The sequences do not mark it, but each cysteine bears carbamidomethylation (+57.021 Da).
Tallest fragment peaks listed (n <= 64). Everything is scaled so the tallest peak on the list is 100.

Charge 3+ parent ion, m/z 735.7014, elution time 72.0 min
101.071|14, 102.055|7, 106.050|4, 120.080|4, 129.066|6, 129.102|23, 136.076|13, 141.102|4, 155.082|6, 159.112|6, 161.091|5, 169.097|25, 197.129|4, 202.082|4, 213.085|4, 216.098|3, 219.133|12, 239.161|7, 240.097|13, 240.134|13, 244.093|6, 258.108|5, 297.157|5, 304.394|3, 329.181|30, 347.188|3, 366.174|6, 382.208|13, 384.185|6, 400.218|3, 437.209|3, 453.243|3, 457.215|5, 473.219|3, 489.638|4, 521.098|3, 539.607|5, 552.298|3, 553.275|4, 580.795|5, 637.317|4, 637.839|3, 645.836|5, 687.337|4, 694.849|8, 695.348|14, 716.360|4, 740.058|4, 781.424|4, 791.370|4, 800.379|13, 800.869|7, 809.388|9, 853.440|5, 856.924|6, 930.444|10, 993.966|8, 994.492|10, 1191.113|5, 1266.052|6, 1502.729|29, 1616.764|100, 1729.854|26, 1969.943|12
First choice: NEKSKELTTEIDNNIEQIS (prob. 99%)
Molecular formula: C91H153N25O38; Theoretical neutral mass: 2204.0808 Da; Precursor error: +0.7 ppm; Bond coverage: 10 of 18; Neutral mass: 2204.082 Da; Order not fixed by the main ion series: N1-E2, K3-E6, L7-E10, I11-D12
Peak labels: y1+ +S at 106.050, y2+ +I at 219.133, y3+ +Q at 347.188, b2+ +NE at 244.093, b6+ at 716.360, b10++ at 580.795, b12++ +ID at 694.849, b13+ +N at 1502.729, b14+ +N at 1616.764, b15+ +I at 1729.854, b17++ +EQ at 993.966, y3-H2O+ at 329.181, y7-NH3+ at 800.379, b15-NH3++ at 856.924, b17-NH3+ at 1969.943, a2+ at 216.098, internal EQ-H2O at 240.097, internal EQ at 258.108, immonium Q at 101.071, immonium E at 102.055

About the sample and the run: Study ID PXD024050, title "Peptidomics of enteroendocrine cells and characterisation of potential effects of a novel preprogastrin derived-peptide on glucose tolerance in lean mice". The biological material was derived from Mus musculus. These peptides were analyzed without prior protease digestion. MS/MS acquired on Q Exactive.